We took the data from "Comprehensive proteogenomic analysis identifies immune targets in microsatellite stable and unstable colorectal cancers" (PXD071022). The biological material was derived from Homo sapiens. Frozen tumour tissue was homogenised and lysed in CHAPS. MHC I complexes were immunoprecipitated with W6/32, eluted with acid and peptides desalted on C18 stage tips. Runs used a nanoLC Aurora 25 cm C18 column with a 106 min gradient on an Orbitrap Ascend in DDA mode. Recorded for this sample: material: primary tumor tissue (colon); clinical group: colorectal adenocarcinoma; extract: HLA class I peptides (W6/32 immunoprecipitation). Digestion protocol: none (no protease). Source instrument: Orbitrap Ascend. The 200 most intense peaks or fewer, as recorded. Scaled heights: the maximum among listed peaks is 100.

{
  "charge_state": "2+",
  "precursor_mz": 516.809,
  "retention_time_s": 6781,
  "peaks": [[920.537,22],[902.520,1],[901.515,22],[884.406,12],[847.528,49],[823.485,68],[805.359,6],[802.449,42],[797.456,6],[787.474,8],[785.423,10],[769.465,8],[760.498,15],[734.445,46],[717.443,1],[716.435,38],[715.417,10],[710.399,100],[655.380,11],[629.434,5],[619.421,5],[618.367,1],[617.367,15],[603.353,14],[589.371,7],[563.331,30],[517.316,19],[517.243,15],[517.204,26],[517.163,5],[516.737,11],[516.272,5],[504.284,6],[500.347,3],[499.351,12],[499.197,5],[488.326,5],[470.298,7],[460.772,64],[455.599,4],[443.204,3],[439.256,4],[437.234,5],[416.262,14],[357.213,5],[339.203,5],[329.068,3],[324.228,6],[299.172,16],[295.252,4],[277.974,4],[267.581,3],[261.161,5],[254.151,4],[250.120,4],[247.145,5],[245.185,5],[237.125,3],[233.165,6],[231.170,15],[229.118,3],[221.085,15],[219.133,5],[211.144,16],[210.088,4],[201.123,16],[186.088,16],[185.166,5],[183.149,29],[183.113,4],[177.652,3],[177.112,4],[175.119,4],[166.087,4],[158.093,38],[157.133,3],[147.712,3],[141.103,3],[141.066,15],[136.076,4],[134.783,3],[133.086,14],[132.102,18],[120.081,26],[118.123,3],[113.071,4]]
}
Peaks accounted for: y1 at 132.102 | y2 at 231.170 | y5 at 619.421 | y6 at 734.445 | y7 at 847.528 | b2 at 186.088 | b3 at 299.172 | b6 at 655.380 | b7 at 802.449 | b8 at 901.515 | y6-H2O at 716.435 | b7-NH3 at 785.423 | a2 at 158.093 | internal-IDK at 357.213 | internal-IDKL at 470.298 | internal-KLFV at 488.326 | internal-DKLF at 504.284 | immonium F at 120.081 | y6-H2O M+1 at 717.443 | b8 M+1 at 902.520
Top hit: NAIDKLFVL
How sure: 0.99
Chemical formula: C49H81N11O13
Calculated monoisotopic mass: 1031.6015 Da
Explained intensity: 34%
Backbone bonds with an ion: 6 of 8
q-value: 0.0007
From protein: Transaldolase (TALDO1, P37837)
Order not shown by the fragments: N1-A2, K5-L6